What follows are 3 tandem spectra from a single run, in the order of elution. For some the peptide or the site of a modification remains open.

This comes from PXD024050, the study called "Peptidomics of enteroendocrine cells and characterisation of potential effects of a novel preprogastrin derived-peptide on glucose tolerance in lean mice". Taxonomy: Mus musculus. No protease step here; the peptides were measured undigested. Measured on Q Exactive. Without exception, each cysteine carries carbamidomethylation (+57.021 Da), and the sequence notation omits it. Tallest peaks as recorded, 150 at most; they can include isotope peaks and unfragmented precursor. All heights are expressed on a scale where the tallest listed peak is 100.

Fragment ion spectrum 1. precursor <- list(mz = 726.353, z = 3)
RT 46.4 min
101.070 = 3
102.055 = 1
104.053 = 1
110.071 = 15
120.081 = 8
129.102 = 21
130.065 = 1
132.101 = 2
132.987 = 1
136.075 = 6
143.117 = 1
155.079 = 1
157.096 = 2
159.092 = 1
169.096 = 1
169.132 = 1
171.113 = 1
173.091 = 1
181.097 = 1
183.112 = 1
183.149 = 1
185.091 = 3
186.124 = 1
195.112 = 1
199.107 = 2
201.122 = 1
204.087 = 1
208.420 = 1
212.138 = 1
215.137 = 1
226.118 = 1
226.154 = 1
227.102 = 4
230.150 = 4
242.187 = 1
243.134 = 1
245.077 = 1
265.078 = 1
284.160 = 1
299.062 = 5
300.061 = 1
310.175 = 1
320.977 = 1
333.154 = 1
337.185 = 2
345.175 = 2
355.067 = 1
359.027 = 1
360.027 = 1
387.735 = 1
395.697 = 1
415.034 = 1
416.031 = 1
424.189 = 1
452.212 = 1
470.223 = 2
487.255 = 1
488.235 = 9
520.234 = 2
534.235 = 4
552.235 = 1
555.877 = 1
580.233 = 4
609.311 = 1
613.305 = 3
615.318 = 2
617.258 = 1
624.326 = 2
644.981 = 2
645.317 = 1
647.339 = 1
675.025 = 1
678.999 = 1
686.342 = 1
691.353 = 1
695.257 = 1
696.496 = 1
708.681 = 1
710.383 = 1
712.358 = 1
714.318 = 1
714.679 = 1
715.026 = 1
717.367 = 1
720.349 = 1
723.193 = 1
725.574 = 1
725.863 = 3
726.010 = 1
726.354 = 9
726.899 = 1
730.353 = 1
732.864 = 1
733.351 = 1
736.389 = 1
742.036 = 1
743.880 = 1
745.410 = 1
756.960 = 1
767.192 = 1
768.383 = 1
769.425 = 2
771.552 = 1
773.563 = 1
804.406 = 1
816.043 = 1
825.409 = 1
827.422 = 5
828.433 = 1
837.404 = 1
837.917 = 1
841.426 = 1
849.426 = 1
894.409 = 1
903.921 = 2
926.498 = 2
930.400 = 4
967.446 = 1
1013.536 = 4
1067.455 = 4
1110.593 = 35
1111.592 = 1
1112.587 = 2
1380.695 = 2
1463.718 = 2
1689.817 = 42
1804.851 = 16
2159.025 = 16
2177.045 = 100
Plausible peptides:
1. (+42.01)-TTKDPESEHPSVTLFRQY (prob. 90%)
Elemental formula: C96H145N25O33
Calculated mass: 2176.0437 Da
Protein match: Aminoacylase-1 (Acy1, Q99JW2)
Residues: 2-19
Taxon: Mus musculus
Precursor neutral mass: 2176.037 Da
Explained peaks: Imm-Q 101.07, Imm-E 102.06, Imm-H 110.07, Imm-F 120.08, Imm-Y 136.08, int PS-CO 157.10, int VT-H2O 183.11, int PS 185.09, int VT 201.12, int TK-H2O 212.14, int TL 215.14, b2-H2O 227.10, int TK 230.15, int PSV 284.16, int TKD 345.18, b4-H2O 470.22, b4 488.24, b9++ 534.24, int PESEH 580.23, y4 613.31, y10-H2O++ 615.32, y10++ 624.33, y16+++ 644.98, y16+++ 13C 645.32, b6 714.32, precursor-H2O+++ 720.35, precursor+++ 726.35, y6 827.42, y15-NH3++ 894.41, y7 926.50, b8 930.40, y8 1013.54, b9 1067.46, y9 1110.59, y9 13C 1111.59, y12 1463.72, y14 1689.82, y15 1804.85, precursor 2177.05

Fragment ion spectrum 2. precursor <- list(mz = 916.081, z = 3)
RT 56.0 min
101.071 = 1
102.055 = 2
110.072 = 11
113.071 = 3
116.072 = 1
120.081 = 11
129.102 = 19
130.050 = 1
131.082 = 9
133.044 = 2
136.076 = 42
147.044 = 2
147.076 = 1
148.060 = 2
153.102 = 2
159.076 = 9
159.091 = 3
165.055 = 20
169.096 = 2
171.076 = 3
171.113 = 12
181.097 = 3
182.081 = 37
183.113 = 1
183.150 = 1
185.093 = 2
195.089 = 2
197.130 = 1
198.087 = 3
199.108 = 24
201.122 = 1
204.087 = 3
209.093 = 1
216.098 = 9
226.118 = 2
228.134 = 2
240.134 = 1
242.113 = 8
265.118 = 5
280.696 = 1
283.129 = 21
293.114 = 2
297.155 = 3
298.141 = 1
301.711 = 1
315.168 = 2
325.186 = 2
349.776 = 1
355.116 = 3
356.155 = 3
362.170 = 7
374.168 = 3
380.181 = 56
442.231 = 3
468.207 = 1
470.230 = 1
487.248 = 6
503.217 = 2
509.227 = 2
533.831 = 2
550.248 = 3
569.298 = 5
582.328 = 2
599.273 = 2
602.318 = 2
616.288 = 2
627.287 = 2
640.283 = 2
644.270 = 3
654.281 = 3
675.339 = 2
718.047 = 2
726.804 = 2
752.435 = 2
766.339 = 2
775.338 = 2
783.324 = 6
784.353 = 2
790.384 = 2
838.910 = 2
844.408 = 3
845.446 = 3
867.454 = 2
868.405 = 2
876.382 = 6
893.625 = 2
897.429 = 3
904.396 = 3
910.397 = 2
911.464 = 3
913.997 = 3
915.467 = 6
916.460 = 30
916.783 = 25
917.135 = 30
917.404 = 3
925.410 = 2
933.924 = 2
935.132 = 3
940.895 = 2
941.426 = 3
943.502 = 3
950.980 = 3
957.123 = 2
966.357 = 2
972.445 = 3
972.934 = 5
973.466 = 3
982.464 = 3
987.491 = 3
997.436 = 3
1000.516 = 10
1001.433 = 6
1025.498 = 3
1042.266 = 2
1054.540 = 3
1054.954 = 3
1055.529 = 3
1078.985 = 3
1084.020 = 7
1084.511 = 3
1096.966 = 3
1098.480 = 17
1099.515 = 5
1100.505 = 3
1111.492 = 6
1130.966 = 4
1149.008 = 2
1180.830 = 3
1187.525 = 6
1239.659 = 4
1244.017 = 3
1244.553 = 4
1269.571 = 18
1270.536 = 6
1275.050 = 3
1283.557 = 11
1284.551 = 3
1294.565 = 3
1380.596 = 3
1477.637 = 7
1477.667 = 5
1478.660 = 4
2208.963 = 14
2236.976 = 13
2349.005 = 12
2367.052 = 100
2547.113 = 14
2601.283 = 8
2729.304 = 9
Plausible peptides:
1. ASTNLEWLHGCPPPYHTFEEPTY (prob. 90%)
Elemental formula: C126H172N30O38S
Calculated mass: 2745.2170 Da
Precursor neutral mass: 2745.221 Da
Explained peaks: Imm-E 102.06, Imm-H 110.07, Imm-F 120.08, a2 131.08, Imm-C(cam) 133.04, Imm-Y 136.08, b2 159.08, Imm-W 159.09, int PT-CO 171.11, int PT-H2O 181.10, y1 182.08, int HG 195.09, int TN-H2O 198.09, int PT 199.11, int TN 216.10, int NL 228.13, b3-H2O 242.11, y2-H2O 265.12, y2 283.13, int HGC 355.12, b4-H2O 356.16, y3-H2O 362.17, b4 374.17, y3 380.18, b5-NH3 470.23, b5 487.25, y8-H2O++ 503.22, y4 509.23, b6-NH3 599.27, b6 616.29, int PYHTFE 775.34, b7-H2O 784.35, precursor-NH3+++ 910.40, b17-H2O++ 972.45, y16++ 972.93, b11 1269.57, y10 1283.56, y10 13C 1284.55, y21++ 1294.57, y11 1380.60, y12 1477.67, y12 13C 1478.66, b20 2367.05, b22-H2O 2547.11

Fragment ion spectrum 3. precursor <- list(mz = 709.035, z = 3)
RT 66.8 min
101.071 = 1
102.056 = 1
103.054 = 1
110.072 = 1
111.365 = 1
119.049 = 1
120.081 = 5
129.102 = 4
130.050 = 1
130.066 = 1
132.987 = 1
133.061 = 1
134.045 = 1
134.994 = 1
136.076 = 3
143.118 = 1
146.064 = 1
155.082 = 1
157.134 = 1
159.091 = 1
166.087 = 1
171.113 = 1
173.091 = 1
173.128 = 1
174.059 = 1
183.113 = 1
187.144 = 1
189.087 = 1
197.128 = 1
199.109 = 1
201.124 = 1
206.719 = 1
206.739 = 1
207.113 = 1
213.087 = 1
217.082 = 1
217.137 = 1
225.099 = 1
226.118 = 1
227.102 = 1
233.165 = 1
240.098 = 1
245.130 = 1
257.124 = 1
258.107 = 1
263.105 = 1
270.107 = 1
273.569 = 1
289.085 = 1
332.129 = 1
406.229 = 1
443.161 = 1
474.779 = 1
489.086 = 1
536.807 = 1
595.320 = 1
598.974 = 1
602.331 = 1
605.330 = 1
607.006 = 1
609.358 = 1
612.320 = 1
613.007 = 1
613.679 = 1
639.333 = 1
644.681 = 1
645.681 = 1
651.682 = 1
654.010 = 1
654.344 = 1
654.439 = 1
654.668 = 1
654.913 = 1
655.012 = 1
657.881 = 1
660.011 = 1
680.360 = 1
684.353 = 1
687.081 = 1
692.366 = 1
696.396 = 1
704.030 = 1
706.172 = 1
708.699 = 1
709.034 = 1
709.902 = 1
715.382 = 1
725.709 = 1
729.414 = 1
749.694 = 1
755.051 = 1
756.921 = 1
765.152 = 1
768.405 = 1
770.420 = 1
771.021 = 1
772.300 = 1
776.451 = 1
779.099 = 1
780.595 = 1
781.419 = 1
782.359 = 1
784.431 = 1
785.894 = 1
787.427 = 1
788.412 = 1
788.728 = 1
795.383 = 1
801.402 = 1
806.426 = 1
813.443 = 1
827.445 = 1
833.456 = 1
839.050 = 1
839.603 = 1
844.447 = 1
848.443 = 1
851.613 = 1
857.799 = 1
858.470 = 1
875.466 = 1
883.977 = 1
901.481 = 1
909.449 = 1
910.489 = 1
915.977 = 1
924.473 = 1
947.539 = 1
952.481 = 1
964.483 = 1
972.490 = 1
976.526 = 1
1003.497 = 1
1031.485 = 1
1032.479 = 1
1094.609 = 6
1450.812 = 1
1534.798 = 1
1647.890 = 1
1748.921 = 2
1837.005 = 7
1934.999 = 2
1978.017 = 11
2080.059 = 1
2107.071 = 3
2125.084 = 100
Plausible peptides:
1. (+42.01)-MDATLTAREIRERFINF (prob. 60%)
Precursor neutral mass: 2124.083 Da
Explained peaks: Imm-E 102.06, Imm-F 120.08, a1 146.06, y1 166.09, b1 174.06, y2-NH3 263.11, b2 289.09, a3 332.13, b4-H2O 443.16, y9++ 612.32, y15+++ 613.01, y5 696.40, precursor+++ 709.03, y15-NH3++ 910.49, y7-NH3 964.48, y16++ 976.53, b9 1031.49, y8 1094.61, y11 1450.81, y12-NH3 1534.80, y13-NH3 1647.89, y14-NH3 1748.92, y15 1837.01, y16-NH3 1935.00, precursor 2125.08